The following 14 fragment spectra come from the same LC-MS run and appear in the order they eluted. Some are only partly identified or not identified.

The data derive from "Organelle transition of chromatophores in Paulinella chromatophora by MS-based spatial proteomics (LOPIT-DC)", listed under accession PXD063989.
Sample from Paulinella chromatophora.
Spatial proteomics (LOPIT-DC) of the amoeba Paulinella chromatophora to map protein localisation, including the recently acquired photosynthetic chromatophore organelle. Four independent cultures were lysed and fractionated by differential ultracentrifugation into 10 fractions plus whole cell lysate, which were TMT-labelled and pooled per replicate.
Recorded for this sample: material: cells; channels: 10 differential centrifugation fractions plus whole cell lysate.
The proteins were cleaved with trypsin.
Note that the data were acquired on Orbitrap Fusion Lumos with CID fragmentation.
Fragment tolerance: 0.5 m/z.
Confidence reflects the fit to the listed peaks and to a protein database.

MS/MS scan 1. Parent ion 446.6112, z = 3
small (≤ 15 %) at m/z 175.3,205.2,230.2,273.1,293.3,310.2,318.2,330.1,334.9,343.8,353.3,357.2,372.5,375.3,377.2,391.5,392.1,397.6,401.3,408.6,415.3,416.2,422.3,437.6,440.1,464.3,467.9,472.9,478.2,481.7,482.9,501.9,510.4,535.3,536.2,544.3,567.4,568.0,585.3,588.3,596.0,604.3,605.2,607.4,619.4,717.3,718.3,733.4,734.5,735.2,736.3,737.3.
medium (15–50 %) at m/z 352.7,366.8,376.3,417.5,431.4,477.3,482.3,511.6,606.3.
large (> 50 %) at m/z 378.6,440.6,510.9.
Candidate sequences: {"FGIGK[+229.1629]ETK[+229.1629]": 0.99}
Backbone bonds with an ion: 7 of 7
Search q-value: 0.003
Protein: Large ribosomal subunit protein uL4c (rpl4, B1X507)
Peak annotations: 510.9 [y5++], 440.6 [p-H2O+++], 378.6 [y6+++], 606.3 [y3+], 477.3 [y2+], 376.3 [y1+], 366.8 [b5++], 431.4 [b6++], 501.9 [y5-H2O++], 567.4 [y6++], 397.6 [y7+++], 318.2 [b3+], 422.3 [b6-H2O++], 596.0 [y7++], 472.9 [b7-H2O++], 205.2 [b2+], 607.4 [y3+ M+1], 375.3 [b4+], 478.2 [y2+ M+1], 377.2 [y1+ M+1]

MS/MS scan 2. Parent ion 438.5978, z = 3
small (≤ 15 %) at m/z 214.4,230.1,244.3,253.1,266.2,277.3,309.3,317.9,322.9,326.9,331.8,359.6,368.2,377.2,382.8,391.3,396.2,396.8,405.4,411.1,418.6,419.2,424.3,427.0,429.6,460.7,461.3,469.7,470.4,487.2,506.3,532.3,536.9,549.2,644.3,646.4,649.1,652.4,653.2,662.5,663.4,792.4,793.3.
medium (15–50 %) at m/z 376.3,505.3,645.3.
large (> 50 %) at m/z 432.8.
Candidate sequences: {"QLVHALFEK[+229.1629]": 0.99}
Backbone bonds with an ion: 4 of 8
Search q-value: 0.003
Peak annotations: 432.8 [p-H2O+++], 376.3 [y1+], 645.3 [b6-NH3+], 505.3 [y2+], 326.9 [y3++], 322.9 [b6-H2O++], 652.4 [y3+], 331.8 [b6++], 662.5 [b6+], 536.9 [y7++], 646.4 [b6-NH3+ M+1], 405.4 [b7++], 506.3 [y2+ M+1], 653.2 [y3+ M+1], 377.2 [y1+ M+1], 663.4 [b6+ M+1]

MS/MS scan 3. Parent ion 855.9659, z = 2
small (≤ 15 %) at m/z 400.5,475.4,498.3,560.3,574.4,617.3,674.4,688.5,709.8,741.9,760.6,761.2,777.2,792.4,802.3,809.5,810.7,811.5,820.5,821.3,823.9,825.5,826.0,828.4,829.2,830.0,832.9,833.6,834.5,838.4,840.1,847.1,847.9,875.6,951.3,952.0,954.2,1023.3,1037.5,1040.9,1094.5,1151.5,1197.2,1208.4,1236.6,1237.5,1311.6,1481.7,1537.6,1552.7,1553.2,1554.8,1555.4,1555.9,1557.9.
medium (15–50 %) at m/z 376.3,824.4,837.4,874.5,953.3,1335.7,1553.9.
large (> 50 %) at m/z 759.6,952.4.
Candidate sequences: {"[+229.1629]-GLC[+57.0215]GGYN[+0.9840]ANVVK[+229.1629]": 0.98}
Backbone bonds with an ion: 10 of 11
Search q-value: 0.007
Protein: ATP synthase gamma chain, chloroplastic (atpC, B1X3Y7)
Peak annotations: 759.6 [y5+], 952.4 [b7+], 953.3 [b7+ M+1], 874.5 [y6+], 376.3 [y1+], 1335.7 [b11+], 837.4 [b6+], 847.1 [p-H2O++], 760.6 [y5+ M+1], 475.4 [y2+], 560.3 [b3+], 688.5 [y4+], 1311.6 [y10+], 838.4 [b6+ M+1], 1023.3 [b8+], 674.4 [b5+], 617.3 [b4+], 1236.6 [b10+], 1037.5 [y7+], 574.4 [y3+], 1094.5 [y8+], 1237.5 [b10+ M+1], 1151.5 [y9+], 875.6 [y6+ M+1]

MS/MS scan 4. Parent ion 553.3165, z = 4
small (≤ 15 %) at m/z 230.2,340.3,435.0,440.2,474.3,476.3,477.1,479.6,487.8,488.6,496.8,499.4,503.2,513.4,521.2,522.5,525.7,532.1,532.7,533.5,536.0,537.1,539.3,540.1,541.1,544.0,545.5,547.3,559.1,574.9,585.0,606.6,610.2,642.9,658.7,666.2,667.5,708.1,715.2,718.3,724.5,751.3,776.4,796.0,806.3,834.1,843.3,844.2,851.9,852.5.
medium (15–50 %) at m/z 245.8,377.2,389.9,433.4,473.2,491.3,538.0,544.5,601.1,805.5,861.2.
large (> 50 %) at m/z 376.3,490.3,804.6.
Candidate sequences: {"ASYK[+229.1629]VTLINESDGLNK[+229.1629]": 0.99}
Backbone bonds with an ion: 6 of 15
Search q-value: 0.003
Protein: Ferredoxin (petF, B1X597)
Peak annotations: 804.6 [b13++], 490.3 [y2+], 376.3 [y1+], 544.5 [b8-H2O++ or y8-H2O++], 861.2 [b14++], 491.3 [y2+ M+1], 389.9 [b5++], 377.2 [y1+ M+1], 440.2 [b6++], 610.2 [y9++ or b9++], 340.3 [b4++]

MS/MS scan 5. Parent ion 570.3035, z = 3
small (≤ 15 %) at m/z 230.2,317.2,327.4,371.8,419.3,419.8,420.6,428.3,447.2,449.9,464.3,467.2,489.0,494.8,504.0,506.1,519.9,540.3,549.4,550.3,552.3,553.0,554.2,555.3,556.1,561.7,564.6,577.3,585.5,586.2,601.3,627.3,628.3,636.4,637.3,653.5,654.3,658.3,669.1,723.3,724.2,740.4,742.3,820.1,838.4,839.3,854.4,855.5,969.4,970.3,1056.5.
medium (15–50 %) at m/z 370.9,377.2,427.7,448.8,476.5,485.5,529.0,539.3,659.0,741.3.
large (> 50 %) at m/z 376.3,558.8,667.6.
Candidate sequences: {"[+229.1629]-SFYN[+0.9840]LNSNYK[+229.1629]": 0.75, "[+229.1629]-SFYNLN[+0.9840]SNYK[+229.1629]": 0.20}
Protein: Phycobilisome rod-core linker polypeptide cpcG (L-RC 28.5) (cpcG, B1X560)
Peak annotations for the first candidate: 667.6 [b9++], 376.3 [y1+], 539.3 [y2+], 529.0 [b7++], 485.5 [b6++], 476.5 [b6-H2O++], 377.2 [y1+ M+1], 427.7 [y5++], 370.9 [y4++], 564.6 [p-H2O+++], 540.3 [y2+ M+1], 854.4 [y5+], 653.5 [y3+], 723.3 [y4-NH3+], 636.4 [y3-NH3+], 627.3 [b3+], 464.3 [b2+], 740.4 [y4+], 969.4 [b6+], 724.2 [y4-NH3+ M+1], 317.2 [b1+], 637.3 [y3-NH3+ M+1], 1056.5 [b7+]

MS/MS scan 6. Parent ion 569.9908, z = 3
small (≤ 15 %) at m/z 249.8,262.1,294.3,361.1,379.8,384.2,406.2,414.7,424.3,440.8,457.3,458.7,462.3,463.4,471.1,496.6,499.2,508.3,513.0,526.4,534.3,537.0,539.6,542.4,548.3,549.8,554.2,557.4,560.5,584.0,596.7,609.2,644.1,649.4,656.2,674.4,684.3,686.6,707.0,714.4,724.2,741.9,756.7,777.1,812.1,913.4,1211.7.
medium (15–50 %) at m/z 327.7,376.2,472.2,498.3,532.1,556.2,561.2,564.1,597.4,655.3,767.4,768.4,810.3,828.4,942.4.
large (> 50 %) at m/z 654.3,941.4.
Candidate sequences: {"[+229.1629]-EIPN[+0.9840]GSLIGVHVSR": 0.95}
Backbone bonds with an ion: 9 of 13
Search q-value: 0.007
Protein: UspA domain-containing protein (PCC_0638, B1X544)
Peak annotations: 654.3 [y6+], 941.4 [b7+], 828.4 [b6+], 767.4 [y7+ or b13++], 561.2 [y11-H2O++], 942.4 [b7+ M+1], 810.3 [b6-H2O+], 498.3 [y4+], 556.2 [b9++], 597.4 [y5+], 327.7 [y6++], 472.2 [b2+], 655.3 [y6+ M+1], 564.1 [p-H2O+++], 361.1 [y3+], 684.3 [b4+], 471.1 [b7++], 462.3 [b7-H2O++], 674.4 [b11++], 384.2 [y7++], 249.8 [y4++], 440.8 [y8++], 262.1 [y2+], 294.3 [y8+++], 513.0 [y10++], 499.2 [y4+ M+1]

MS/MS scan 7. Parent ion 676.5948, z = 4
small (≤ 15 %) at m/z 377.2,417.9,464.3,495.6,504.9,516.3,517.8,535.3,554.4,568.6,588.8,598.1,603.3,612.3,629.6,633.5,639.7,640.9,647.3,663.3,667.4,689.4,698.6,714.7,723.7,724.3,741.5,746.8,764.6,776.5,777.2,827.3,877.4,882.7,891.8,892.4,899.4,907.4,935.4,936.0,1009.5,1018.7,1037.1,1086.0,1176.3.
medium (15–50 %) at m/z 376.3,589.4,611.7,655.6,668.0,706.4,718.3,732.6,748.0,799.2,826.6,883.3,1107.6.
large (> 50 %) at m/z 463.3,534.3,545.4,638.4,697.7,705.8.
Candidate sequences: {"M[+15.9949]SGDLSSNVTVSVTSSTISSNVASK[+229.1629]": 0.99}
Backbone bonds with an ion: 14 of 24
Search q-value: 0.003
Protein: Keratin, type II cytoskeletal 2 epidermal (KRT2, P35908)
Peak annotations: 638.4 [b13-H2O++], 534.3 [y3+], 463.3 [y2+], 697.7 [b14++], 705.8 [y12++], 732.6 [b15-H2O++], 799.2 [y14++], 655.6 [y11++], 376.3 [y1+], 1107.6 [b11+], 826.6 [b17-H2O++], 535.3 [y3+ M+1], 741.5 [b15++], 517.8 [y8++], 417.9 [y6++], 907.4 [b9+], 464.3 [y2+ M+1], 899.4 [y16++], 633.5 [y4+], 647.3 [b13++], 935.4 [b19++], 598.1 [b12++], 377.2 [y1+ M+1], 891.8 [b18++], 568.6 [y9++], 516.3 [y3-H2O+], 554.4 [b11++]

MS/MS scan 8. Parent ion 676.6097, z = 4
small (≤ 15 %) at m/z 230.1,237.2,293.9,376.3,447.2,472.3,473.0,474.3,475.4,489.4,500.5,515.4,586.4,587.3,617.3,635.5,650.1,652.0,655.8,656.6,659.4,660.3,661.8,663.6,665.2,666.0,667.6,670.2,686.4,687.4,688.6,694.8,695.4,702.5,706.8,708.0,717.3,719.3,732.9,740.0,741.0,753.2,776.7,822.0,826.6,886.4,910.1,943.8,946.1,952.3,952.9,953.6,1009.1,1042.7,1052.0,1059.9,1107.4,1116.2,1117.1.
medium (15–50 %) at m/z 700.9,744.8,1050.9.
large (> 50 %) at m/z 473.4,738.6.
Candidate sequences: {"NDQTNLSLERPATDSFNLTLPK[+229.1629]": 0.90}
Backbone bonds with an ion: 4 of 21
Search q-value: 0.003
Protein: Translation initiation factor IF-2, chloroplastic (infB, B1X3N8)
Peak annotations: 473.4 [y2+], 1050.9 [b19-H2O++ or b19-NH3++], 474.3 [y2+ M+1], 1059.9 [b19++], 667.6 [y16-H2O+++], 237.2 [y2++], 376.3 [y1+], 1009.1 [b18++], 687.4 [y4+], 1116.2 [b20++]

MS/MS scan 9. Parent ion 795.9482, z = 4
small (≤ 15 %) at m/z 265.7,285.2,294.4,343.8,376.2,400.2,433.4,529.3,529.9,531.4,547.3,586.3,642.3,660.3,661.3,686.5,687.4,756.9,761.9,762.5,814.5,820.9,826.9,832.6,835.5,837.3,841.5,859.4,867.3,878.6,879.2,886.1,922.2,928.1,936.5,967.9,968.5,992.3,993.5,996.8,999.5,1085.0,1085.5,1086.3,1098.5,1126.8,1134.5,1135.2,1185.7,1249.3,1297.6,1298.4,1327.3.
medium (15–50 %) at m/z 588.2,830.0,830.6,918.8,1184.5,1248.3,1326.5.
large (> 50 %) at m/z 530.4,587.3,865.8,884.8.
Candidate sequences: {"TAGGIFLPDTAQEK[+229.1629]PQVGEVVQVGPGK[+229.1629]": 0.99}
Backbone bonds with an ion: 14 of 26
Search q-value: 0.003
Protein: Co-chaperonin GroES (groES, B1X3Z6)
Peak annotations: 587.3 [y4+], 530.4 [y3+], 1184.5 [b21++], 830.0 [b14++], 1248.3 [b22++], 1326.5 [b24++], 588.2 [y4+ M+1], 531.4 [y3+ M+1], 265.7 [y3++], 660.3 [b7+], 992.3 [b17++], 686.5 [y5+], 928.1 [y22+++], 433.4 [y2+], 1134.5 [b20++], 761.9 [y13++], 878.6 [b15++], 400.2 [b5+], 661.3 [b7+ M+1], 814.5 [y6+], 529.3 [b6-H2O+], 343.8 [y5++], 547.3 [b6+], 376.2 [y1+], 1085.0 [b19++], 687.4 [y5+ M+1]

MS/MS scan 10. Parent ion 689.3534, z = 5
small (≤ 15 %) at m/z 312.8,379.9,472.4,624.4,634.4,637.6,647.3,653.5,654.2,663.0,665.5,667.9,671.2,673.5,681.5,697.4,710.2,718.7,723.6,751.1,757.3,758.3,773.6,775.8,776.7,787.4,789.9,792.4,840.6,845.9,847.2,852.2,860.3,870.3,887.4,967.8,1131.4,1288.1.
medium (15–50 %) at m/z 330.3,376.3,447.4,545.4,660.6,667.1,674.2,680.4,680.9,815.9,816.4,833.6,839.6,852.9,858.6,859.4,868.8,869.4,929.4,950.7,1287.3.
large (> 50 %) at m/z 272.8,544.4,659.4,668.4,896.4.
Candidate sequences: {"NK[+229.1629]PFNEGYNAANGEYVDM[+15.9949]LAAGIVDPAK[+229.1629]": 0.90}
Backbone bonds with an ion: 11 of 27
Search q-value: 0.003
Protein: Chaperonin GroEL (groEL, B1X3Z7)
Peak annotations: 544.4 [y3+], 272.8 [y3++], 659.4 [y4+], 545.4 [y3+ M+1], 376.3 [y1+], 868.8 [b14++], 447.4 [y2+], 330.3 [y4++], 718.7 [b11++], 472.4 [b2+], 758.3 [y5+], 723.6 [y12++], 647.3 [b9++], 379.9 [y5++], 775.8 [b12++]

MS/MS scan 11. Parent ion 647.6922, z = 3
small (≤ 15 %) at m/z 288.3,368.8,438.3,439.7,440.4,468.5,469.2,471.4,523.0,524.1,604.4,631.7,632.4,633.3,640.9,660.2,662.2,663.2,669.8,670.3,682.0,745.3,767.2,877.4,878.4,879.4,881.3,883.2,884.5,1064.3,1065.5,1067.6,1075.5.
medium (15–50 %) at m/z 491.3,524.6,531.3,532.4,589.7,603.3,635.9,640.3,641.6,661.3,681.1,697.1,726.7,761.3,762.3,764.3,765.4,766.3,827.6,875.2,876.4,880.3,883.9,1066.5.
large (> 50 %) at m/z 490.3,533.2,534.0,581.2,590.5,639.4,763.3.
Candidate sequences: {"[+229.1629]-VAAPAPLDTLC[+57.0215]IN[+0.9840]SIR": 0.80}
Peak annotations: 763.3 [y6+], 490.3 [y4+], 533.2 [b9++], 639.4 [b5+], 764.3 [y6+ M+1], 589.7 [b10++], 726.7 [b12++], 875.2 [b15-H2O++], 883.9 [b15++], 640.3 [b5+ M+1], 603.3 [y5+ or y10++], 491.3 [y4+ M+1], 827.6 [b14++], 288.3 [y2+], 745.3 [y6-H2O+], 1065.5 [b9+], 471.4 [b3+], 669.8 [b11++], 1075.5 [y9-NH3+]

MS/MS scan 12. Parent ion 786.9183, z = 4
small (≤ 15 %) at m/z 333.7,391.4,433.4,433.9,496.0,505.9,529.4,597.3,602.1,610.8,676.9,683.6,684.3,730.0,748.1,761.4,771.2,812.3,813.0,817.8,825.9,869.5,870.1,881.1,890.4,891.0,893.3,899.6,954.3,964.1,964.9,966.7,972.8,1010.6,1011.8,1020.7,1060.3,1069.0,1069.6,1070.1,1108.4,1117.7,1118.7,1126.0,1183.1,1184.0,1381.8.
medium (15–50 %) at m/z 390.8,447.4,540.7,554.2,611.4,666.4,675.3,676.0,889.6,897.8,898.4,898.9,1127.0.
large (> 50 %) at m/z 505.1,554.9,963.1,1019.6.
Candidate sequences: not identified

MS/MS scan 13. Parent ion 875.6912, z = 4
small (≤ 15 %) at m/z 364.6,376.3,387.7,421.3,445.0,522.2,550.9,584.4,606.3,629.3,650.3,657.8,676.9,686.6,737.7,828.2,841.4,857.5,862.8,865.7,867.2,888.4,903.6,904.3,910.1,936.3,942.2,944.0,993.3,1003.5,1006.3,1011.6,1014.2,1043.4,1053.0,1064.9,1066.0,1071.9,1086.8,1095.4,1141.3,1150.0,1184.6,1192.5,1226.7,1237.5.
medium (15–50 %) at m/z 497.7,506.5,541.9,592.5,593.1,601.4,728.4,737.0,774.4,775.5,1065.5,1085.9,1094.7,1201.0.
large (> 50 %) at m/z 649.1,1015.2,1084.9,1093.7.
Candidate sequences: {"[+229.1629]-GLTQVLSTATLGTPSDAQEM[+15.9949]DDLNPATEK[+229.1629] + a sodium ion in place of a proton (+21.982 Da) (site open)": 0.40}
Peak annotations: 1093.7 [y18++], 728.4 [b5+], 774.4 [y5+], 1201.0 [y20++], 601.4 [a4+ or b10++], 1065.5 [y17++], 629.3 [b4+], 606.3 [y3+], 841.4 [b6+], 376.3 [y1+], 445.0 [y6++], 888.4 [y6+], 1011.6 [b8-H2O+], 387.7 [y5++], 1150.0 [y19++]

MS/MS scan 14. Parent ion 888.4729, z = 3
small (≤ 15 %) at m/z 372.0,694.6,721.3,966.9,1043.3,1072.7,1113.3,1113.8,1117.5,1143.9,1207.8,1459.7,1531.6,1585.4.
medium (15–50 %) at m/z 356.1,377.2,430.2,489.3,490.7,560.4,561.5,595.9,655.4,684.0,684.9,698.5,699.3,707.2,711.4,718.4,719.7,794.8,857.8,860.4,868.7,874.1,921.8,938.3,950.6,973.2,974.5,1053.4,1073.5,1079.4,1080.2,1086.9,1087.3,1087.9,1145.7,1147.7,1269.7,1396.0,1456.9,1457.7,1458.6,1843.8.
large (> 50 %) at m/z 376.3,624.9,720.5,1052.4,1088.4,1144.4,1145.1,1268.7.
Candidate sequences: {"[+229.1629]-RLPN[+0.9840]FFENFPVVLEDADGVVR": 0.75}
Peak annotations: 1268.7 [y12+], 624.9 [b8++], 1269.7 [y12+ M+1], 711.4 [b4+], 698.5 [b9++], 430.2 [y4+], 1396.0 [b9+], 860.4 [y8+], 1117.5 [b17++ or b7-NH3+], 1072.7 [y10+], 966.9 [b14++]